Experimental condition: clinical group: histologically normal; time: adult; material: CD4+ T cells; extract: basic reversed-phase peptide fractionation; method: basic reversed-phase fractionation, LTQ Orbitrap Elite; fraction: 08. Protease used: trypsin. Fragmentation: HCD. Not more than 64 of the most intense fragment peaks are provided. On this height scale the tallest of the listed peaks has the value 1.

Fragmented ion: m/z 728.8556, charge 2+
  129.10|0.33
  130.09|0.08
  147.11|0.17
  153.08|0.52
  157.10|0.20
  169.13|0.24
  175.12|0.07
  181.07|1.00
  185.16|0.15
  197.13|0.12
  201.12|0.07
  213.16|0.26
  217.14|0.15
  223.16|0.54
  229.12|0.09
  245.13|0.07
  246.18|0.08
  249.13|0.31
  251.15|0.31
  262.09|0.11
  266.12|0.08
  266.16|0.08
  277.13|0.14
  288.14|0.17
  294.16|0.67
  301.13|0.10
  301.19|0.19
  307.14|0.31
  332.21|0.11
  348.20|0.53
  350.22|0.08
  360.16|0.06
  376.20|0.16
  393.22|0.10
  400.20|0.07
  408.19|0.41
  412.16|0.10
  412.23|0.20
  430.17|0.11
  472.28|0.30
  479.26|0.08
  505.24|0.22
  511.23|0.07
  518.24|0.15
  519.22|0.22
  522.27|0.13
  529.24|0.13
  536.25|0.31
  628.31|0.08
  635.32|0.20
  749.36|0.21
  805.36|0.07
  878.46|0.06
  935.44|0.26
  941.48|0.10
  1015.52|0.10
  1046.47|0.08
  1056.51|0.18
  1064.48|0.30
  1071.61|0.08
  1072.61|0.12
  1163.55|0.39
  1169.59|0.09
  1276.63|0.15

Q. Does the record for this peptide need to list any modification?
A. Yep: carbamylation on the N-terminus and carbamidomethylation on C10.

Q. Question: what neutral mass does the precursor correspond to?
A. Subtract 1.00728 from the m/z and multiply the result by 2: 1455.697 Da.

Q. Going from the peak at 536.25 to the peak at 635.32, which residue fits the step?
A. The gap amounts to 99.07; the matching residue is valine (V) at residue mass 99.07.

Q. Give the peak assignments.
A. y1+ +K 147.11; y2+ +C[Carbamidomethyl] 307.14; y3+ +T 408.19; y4+ +Q 536.25; y5+ +V 635.32; y6+ +N 749.36; y7+ +W 935.44; y8+ +E 1064.48; y9+ +V 1163.55; y10+ +I 1276.63; b1+ +[Carbamyl]-H 181.07; b2+ +I 294.16; b3+ +V 393.22; b4+ +E 522.27; y1-H2O+ 129.10; y1-NH3+ 130.09; y4-H2O+ 518.24; y4-NH3+ 519.22; y8-H2O+ 1046.47; b6-NH3+ 805.36; a1+ 153.08; a2+ 266.16; internal IV-CO 185.16; internal VE-CO 201.12; internal IV 213.16; internal VE 229.12; internal TC[Carbamidomethyl] 262.09; internal WN 301.13; internal WNV 400.20; internal EWN-H2O 412.16; internal EWN 430.17; internal VEWN 529.24

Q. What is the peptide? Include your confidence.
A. [Carbamyl]-HIVEWNVQTC[Carbamidomethyl]K
Reliability: 0.99
Could also be: n/a

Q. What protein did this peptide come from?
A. WD repeat-containing protein 43 (WDR43, Q15061), residues 149 to 159.

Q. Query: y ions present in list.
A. y1, y2, y3, y4, y5, y6, y7, y8, y9 and y10.

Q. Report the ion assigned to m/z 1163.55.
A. You are looking at y9+ at m/z 1163.55, which corresponds to the last 9 residues (VEWNVQTCK), charge 1+.